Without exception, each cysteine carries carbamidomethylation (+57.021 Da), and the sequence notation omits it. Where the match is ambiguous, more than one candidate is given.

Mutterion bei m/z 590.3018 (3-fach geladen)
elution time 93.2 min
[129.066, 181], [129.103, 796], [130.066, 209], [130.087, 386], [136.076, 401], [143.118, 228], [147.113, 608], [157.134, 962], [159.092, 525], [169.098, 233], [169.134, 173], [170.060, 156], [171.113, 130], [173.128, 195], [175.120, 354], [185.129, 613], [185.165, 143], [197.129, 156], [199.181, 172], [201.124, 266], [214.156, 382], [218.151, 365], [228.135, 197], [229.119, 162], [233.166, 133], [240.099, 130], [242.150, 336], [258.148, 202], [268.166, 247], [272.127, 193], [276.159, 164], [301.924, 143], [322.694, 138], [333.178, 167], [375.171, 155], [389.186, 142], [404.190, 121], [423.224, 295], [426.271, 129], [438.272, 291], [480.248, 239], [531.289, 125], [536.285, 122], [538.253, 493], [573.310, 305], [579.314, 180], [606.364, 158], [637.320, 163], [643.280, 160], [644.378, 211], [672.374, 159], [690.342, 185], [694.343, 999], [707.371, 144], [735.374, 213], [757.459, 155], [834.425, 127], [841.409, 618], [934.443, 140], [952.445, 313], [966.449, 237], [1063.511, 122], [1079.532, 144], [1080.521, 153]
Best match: ALLQM[+15.9949]VQQFGVDFEK
Posterior probability: 0.99
Alternative assignments: none close
Modifications: oxidation on M5
Formula: C80H125N19O24S
Intensity explained: 54%
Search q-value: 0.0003
Protein match: Dynamin-2 (DNM2, P50570)
Protein positions: 328-342
Organism: Homo sapiens
Measured neutral mass: 1767.884 Da
Order not shown by the fragments: A1-L2, L3-Q4
Explained peaks: y1 147.113, y2 276.159, y3 423.224, y4 538.253, y5 637.320, y6 694.343, y7 841.409, b2 185.129, b4 426.271, b5 573.310, b6 672.374, y1-18 129.103, y1-17 130.087, y2-18 258.148, y2-17(2+) 130.066, y8-17 952.445, a2 157.134, a6 644.378, internal LQ-28 214.156, internal VQ 228.135, internal LQ 242.150, internal GVD 272.127, internal QM[+15.9949]V 375.171, internal LQM[+15.9949] 389.186

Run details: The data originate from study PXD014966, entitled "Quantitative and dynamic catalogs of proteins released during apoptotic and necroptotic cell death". The sample was prepared from Homo sapiens. Recorded for this sample: time: 7 h; method: label-free. The digesting enzyme was trypsin. The fragmentation method was HCD.